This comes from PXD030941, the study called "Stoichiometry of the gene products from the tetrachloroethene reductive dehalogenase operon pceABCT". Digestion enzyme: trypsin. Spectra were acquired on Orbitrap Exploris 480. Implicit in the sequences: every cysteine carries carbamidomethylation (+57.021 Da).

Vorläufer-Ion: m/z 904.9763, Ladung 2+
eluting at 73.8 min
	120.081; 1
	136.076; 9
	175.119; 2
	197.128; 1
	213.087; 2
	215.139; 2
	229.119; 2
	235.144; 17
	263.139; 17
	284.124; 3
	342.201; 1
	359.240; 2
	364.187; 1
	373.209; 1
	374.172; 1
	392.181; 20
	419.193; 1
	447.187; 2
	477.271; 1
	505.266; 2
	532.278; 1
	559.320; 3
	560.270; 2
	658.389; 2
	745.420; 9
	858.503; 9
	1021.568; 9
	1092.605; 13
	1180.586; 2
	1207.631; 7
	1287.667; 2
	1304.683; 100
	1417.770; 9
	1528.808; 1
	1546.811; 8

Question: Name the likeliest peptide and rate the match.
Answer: YVELPDAYLSVAEALR (0.99)

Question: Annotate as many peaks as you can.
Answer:
- 175.119: y(1)
- 359.240: y(3)
- 559.320: y(5)
- 658.389: y(6)
- 745.420: y(7)
- 858.503: y(8)
- 1021.568: y(9)
- 1092.605: y(10)
- 1207.631: y(11)
- 1304.683: y(12)
- 1417.770: y(13)
- 1546.811: y(14)
- 263.139: b(2)
- 392.181: b(3)
- 505.266: b(4)
- 1287.667: y(12)-NH3
- 1528.808: y(14)-H2O
- 374.172: b(3)-H2O
- 235.144: a(2)
- 364.187: a(3)
- 477.271: a(4)
- 213.087: PD internal
- 229.119: VE internal
- 284.124: PDA internal
- 342.201: VEL internal
- 447.187: PDAY internal
- 560.270: PDAYL internal
- 136.076: imm(Y)

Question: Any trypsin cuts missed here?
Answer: None.

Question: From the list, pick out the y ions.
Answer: y1, y3, y5, y6, y7, y8, y9, y10, y11, y12, y13 and y14.

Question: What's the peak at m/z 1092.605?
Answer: m/z 1092.605 is labelled y(10), which refers to the last 10 residues (AYLSVAEALR), charge 1+.